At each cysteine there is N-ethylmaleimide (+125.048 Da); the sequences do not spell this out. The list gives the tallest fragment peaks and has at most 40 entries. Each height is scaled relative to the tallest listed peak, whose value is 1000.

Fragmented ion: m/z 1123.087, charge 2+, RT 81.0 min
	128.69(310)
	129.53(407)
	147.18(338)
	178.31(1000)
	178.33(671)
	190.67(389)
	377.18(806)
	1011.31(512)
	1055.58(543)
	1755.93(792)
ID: VNYIAGSSEAVVLLENPADVGK - uncertain, 60% / anything else - uncertain, 40%
Peak annotations: 377.18 (b3) | 1055.58 (y10) | 1755.93 (y18)

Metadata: Species in the dataset: Yarrowia lipolytica and Rhodotorula toruloides. Proteolytic enzyme: trypsin. Method used for fragmentation: HCD.